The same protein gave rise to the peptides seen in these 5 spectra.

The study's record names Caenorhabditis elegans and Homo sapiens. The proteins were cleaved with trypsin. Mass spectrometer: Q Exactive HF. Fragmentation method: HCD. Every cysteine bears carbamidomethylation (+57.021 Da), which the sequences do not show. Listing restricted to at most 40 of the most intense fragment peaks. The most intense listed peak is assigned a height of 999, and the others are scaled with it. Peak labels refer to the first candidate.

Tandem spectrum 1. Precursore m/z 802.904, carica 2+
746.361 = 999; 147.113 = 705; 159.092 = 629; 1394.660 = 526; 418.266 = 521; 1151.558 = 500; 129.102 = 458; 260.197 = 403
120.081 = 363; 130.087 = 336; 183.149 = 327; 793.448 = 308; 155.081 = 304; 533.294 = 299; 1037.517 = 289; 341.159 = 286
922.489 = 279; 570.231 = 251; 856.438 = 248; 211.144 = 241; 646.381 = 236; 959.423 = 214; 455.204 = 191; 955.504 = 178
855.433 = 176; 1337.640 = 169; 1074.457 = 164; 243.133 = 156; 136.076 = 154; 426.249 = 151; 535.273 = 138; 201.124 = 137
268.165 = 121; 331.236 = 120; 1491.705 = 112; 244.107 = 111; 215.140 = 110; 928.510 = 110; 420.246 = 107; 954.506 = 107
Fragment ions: immonium F 120.081; y1-H2O 129.102; y1-NH3 130.087; y1 147.113; PG internal 155.081; immonium W 159.092; a2 183.149; b2 211.144; GW internal 244.107; y2 260.197; b3 268.165; y3 331.236; PGW internal 341.159; y4 418.266; PGWN internal 455.204; y5 533.294; PGWND internal 570.231; y6 646.381; y13^2 746.361; y7 793.448; y8 922.489; b8 959.423; y9 1037.517; y10 1151.558; y11 1337.640; y12 1394.660; y13 1491.705
Match: IPGWNDEFLDSALK
Est. probability: 0.99
Looks chimeric with: ELRNDVAGVLEESENLVDSSVK [z=3] - b2 243.133; y4 420.246; y5 535.273; b8 855.433; b9 954.506

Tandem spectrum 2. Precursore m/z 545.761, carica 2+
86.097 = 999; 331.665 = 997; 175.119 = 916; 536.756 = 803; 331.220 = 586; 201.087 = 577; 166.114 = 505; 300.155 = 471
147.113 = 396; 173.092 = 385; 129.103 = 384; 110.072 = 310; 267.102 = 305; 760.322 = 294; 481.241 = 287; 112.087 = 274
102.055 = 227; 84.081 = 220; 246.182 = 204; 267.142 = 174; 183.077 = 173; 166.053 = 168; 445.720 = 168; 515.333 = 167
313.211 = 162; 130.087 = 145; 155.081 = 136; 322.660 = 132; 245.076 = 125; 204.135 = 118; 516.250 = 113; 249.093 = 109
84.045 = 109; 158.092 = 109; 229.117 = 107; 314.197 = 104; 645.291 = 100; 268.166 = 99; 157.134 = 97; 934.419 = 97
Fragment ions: immonium E-H2O 84.045; immonium L/I 86.097; a1 102.055; immonium R-NH3 112.087; y1-NH3 158.092; a2 173.092; y1 175.119; b2-H2O 183.077; b2 201.087; ID internal 229.117; DE internal 245.076; y4^2 267.142; AID internal 300.155; y2-H2O 313.211; y2-NH3 314.197; y5-H2O^2 322.660; y2 331.220; y5^2 331.665; y7^2 445.720; y8^2 481.241; y4-NH3 516.250; p-H2O^2 536.756; y5-NH3 645.291; y6-NH3 760.322
Match: EAIDESDRR
Est. probability: 0.99

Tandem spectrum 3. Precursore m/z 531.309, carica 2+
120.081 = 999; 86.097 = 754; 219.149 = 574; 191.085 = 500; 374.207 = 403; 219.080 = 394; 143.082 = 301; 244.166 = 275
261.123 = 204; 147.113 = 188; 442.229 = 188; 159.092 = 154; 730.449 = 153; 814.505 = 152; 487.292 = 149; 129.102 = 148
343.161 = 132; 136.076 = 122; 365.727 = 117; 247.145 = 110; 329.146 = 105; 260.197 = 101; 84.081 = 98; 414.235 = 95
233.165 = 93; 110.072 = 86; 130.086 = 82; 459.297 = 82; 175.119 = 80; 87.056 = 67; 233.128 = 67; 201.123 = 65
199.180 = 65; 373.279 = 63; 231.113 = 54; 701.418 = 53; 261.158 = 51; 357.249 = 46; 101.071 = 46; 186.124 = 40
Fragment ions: immonium K-NH3 84.081; immonium L/I 86.097; y1-H2O 129.102; y1-NH3 130.086; immonium Y 136.076; y1 147.113; a2 191.085; b2 219.080; y2 244.166; y3 357.249; y6^2 365.727; LPY internal 374.207; LPYL internal 487.292; y6 730.449
Match: SMLPYLLPK
Est. probability: 0.99

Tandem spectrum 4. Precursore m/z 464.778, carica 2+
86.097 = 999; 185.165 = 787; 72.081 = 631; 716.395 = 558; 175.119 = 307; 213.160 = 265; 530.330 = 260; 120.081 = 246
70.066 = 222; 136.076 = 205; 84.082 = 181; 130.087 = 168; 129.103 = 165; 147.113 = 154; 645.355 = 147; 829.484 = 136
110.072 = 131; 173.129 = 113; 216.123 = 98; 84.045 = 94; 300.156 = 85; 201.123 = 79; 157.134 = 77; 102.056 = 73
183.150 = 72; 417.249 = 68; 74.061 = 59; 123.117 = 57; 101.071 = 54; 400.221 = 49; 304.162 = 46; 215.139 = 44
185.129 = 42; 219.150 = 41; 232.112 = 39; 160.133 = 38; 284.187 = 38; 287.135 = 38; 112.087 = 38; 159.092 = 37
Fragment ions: immonium V 72.081; immonium E-H2O 84.045; immonium L/I 86.097; immonium E 102.056; immonium R-NH3 112.087; LA-CO internal 157.134; y1 175.119; LA internal 185.129; a2 185.165; b2 213.160; y2-NH3 287.135; LAD internal 300.156; y2 304.162; y3-NH3 400.221; y3 417.249; y4 530.330; y5 645.355; y6 716.395; y7 829.484
Match: VLADILER
Est. probability: 0.99

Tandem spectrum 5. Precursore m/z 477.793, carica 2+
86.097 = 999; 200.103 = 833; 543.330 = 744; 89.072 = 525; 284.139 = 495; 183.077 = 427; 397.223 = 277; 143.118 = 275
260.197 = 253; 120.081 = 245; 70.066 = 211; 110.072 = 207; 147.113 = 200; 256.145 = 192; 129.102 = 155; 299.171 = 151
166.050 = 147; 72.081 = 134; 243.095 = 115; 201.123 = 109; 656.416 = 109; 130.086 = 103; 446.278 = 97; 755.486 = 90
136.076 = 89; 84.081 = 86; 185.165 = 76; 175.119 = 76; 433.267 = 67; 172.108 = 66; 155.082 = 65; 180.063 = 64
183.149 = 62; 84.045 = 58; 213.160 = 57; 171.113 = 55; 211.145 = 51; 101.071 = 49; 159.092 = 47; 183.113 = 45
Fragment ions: immonium P 70.066; immonium V 72.081; immonium Q-NH3 84.045; immonium K-NH3 84.081; immonium L/I 86.097; immonium Q 101.071; y1-H2O 129.102; y1-NH3 130.086; y1 147.113; immonium W 159.092; a2 172.108; b2-NH3 183.077; IP-CO internal 183.149; VI-CO internal 185.165; b2 200.103; IP internal 211.145; VI internal 213.160; PW-CO internal 256.145; y2 260.197; PW internal 284.139; b3 299.171; IPW internal 397.223; y3 446.278; y4 543.330; y5 656.416; y6 755.486
Match: AQVIPWLK
Est. probability: 0.99

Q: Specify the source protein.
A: TOG domain-containing protein (gcn-1, B3CJ34, Caenorhabditis elegans).